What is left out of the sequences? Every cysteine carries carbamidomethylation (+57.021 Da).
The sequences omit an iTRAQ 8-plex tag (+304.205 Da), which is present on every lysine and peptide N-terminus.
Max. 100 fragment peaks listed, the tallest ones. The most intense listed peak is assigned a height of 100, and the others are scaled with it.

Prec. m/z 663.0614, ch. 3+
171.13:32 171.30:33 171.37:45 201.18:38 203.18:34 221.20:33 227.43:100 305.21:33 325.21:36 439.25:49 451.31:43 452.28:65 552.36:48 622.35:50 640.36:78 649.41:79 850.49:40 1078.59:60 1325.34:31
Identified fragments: 451.31 [y1 +K]; 552.36 [y2 +T]; 649.41 [y3 +P]; 325.21 [y3++]; 452.28 [b1 +F]; 640.36 [b3 +ST]; 850.49 [b5 +PI]; 1078.59 [b7 +LD]; 622.35 [b3-H2O]; 439.25 [int(PILD)]; 305.21 [cleaved tag]
Call: FSTPILDLFPTK
Reliability: almost certain
Lower-ranked matches: n/a
Mods: only the fixed ones
Theoretical neutral mass: 1986.1651 Da
Error: -1.4 ppm
Cleavages seen: 7 of 11
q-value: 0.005
Neutral mass: 1986.162 Da
Order taken from the database: S2-T3, P4-I5, L6-D7, L8-F9

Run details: The sample originates from Capra hircus. The sample: strain: Anhui white goat; material: ovary; itraq mix: prepubertal and pubertal ovaries. Cleavage enzyme: trypsin. Instrument of acquisition: Q Exactive HF.